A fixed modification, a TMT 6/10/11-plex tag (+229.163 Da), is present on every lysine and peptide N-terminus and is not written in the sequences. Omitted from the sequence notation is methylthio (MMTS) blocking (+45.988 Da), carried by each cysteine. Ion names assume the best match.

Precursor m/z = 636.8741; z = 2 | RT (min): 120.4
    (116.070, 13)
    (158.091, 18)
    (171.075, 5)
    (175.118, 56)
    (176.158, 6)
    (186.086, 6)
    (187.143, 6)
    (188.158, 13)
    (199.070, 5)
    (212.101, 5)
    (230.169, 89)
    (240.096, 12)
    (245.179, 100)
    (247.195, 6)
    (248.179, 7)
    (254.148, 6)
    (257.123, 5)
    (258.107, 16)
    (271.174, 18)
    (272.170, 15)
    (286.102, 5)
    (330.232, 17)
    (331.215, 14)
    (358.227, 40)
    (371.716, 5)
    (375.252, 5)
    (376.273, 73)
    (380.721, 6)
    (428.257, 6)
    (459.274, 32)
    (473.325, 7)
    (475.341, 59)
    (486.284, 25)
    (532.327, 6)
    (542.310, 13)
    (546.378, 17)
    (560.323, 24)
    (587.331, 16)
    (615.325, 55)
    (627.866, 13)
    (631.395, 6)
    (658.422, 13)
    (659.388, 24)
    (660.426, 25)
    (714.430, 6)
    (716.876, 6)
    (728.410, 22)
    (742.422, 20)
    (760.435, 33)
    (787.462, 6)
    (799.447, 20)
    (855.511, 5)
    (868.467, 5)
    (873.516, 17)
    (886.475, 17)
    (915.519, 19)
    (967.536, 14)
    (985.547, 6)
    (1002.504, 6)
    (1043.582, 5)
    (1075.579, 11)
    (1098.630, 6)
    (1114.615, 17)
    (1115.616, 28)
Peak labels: 158.091 y1-NH3+; 175.118 y1+; 230.169 intact tag; 271.174 y2-NH3+; 330.232 a1+; 358.227 b1+; 486.284 b2+; 587.331 a3+; 615.325 b3+; 627.866 precursor-H2O++; 658.422 y6+; 728.410 b4+; 787.462 y7+; 799.447 b5+; 868.467 b6-H2O+; 886.475 b6+; 915.519 y8+; 967.536 b7-H2O+; 985.547 b7+; 1098.630 b8+
Candidate sequences:
1) QQELASVLR (99%)
PTMs: only the fixed ones
Theoretical neutral mass: 1271.7400 Da
Mass error: -5.0 ppm
Intensity explained: 40%
Neutral mass: 1271.734 Da
Stretches of unproven order: none

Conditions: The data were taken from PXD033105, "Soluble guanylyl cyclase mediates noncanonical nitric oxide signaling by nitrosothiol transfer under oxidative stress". The study covers Mus musculus and Rattus norvegicus. Proteins digested with trypsin, TMT 10-plex labelled, pooled, high-pH RP fractionated; biotinylated (formerly S-nitrosated) peptides enriched by avidin affinity; nano-LC C18 on Orbitrap, data-dependent CID MS/MS. Cleaved with trypsin. Acquisition was done on Q Exactive HF.